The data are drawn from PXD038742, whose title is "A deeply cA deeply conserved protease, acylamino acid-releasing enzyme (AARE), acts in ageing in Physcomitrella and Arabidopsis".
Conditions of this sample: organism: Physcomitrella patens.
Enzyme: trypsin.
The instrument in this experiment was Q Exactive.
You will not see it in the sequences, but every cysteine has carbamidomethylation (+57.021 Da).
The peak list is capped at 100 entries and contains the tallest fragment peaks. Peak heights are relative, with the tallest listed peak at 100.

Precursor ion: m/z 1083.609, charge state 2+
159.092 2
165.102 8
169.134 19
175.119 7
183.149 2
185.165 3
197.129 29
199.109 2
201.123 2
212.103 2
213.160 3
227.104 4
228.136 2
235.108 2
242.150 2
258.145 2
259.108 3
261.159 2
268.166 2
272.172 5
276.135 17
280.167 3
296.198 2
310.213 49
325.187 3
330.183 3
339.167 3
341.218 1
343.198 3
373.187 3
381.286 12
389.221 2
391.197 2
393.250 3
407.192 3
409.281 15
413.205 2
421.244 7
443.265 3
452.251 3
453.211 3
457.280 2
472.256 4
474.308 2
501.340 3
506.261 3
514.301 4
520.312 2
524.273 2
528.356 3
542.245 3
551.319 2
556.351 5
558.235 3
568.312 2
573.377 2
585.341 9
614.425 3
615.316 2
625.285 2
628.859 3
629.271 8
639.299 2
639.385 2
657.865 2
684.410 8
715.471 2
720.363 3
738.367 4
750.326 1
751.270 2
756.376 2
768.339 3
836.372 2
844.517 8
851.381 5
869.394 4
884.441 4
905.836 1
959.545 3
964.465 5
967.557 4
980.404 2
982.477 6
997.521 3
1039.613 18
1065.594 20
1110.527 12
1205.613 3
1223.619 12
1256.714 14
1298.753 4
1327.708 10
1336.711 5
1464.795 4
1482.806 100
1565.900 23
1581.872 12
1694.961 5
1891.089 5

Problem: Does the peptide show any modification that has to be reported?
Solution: No.

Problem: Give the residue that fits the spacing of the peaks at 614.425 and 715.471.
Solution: The gap comes to 101.046. The residue that fits is threonine (T), residue mass 101.048.

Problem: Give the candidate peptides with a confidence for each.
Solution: FQPVLVPEPTVDETIQILK, near certain, 99%

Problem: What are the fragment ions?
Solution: y13+ (1482.806); int(PVL) (310.213); b2+ (276.135); int(PVLV) (409.281); y11+ (1256.714); y14+ (1581.872); b5+ (585.341); b6+ (684.410); y7+ (844.517); y15+ (1694.961); y17+ (1891.089); b4+ (472.256); y13-H2O+ (1464.795); b2-NH3+ (259.108); int(QPV) (325.187); y11++ (628.859); b3+ (373.187); y4+ (501.340); y5+ (614.425); y8+ (959.545); int(PTVDE) (542.245); int(TIQ) (343.198); int(PEPTVD) (639.299); int(PEPTV) (524.273); int(PTVD) (413.205); b5-NH3+ (568.312); y6+ (715.471)

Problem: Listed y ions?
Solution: y4, y5, y6, y7, y8, y11, y13, y14, y15 and y17.

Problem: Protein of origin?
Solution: Clp R domain-containing protein (LOC112279976, A0A2K1KV10, Physcomitrium patens), residues 434 to 452.